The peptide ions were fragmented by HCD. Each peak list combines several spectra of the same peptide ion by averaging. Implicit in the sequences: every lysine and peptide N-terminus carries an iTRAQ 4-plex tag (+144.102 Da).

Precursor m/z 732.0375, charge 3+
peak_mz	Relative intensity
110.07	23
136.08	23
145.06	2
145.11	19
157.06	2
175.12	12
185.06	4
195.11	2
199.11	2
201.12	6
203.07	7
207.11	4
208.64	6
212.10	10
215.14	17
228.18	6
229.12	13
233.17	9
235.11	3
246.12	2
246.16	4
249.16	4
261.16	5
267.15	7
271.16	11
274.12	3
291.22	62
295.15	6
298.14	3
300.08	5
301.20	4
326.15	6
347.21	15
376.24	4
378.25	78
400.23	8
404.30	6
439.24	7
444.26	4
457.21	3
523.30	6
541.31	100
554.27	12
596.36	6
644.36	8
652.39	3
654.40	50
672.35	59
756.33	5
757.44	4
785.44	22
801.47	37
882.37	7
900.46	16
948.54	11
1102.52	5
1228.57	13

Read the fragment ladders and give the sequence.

The neutral mass is 2193.091 Da for the 3+ precursor at m/z 732.0375.

y ions read from the C-terminal end; the starting point is water plus a proton (19.018):
y1 291.22: +272.20 = K(+144.10)
y2 378.25: +87.03 = S
y4 654.40: +276.15 = a gap that fits L/I + Y (order open)
y5 801.47: +147.07 = F
y6 948.54: +147.07 = F
Difference between MH+ and the last y ion: 1245.56 = a gap, left open

From a start of one proton (1.007), the b ions read from the N-terminal end:
b1 246.16: +245.15 = T with the terminal +144.10
b2 347.21: +101.05 = T
b3 444.26: +97.05 = P
b4 541.31: +97.05 = P
b5 672.35: +131.04 = M
b6 785.44: +113.09 = L/I
b7 900.46: +115.02 = D
b9 1102.52: +202.06 = a gap that fits A + M, or C + V, or D + S (order open)

Between the cleavages of b 1102.52 and y 948.54, by the precursor mass: 144.05 = a gap that fits G + S (order open)

So far the sequence reads TTPPMLD[202.06][144.05]FF[276.15]SK, with masses in place of the unread parts. Mass does not tell L from I, so L stands for either.

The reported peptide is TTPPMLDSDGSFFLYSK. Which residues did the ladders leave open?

202.06 Da is SD, whose residues add up to 202.059.
144.05 Da is GS, whose residues add up to 144.053.
276.15 Da is LY, whose residues add up to 276.147.
Calculated mass 2193.091 Da; observed 2193.091 Da.

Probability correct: 0.99
Ion assignments: [(541.31, "b4"), (378.25, "y2"), (291.22, "y1"), (672.35, "b5"), (654.40, "y4"), (801.47, "y5"), (136.08, "imm. Y"), (785.44, "b6"), (145.11, "whole tag"), (900.46, "b7"), (347.21, "b2"), (229.12, "internal LD"), (1228.57, "b11-H2O"), (554.27, "internal PPMLD"), (948.54, "y6"), (271.16, "y3²⁺"), (233.17, "internal FL-CO"), (644.36, "a5"), (203.07, "internal DS"), (267.15, "internal FF-CO"), (439.24, "internal PPML"), (326.15, "internal PPM"), (523.30, "b4-H2O"), (295.15, "internal FF"), (201.12, "internal LD-CO"), (261.16, "internal FL"), (1102.52, "b9"), (246.16, "b1"), (185.06, "internal DS-H2O"), (757.44, "a6"), (444.26, "b3"), (207.11, "internal SF-CO"), (457.21, "internal PMLD"), (235.11, "internal SF"), (199.11, "internal TP"), (145.06, "internal GS"), (195.11, "internal PP")]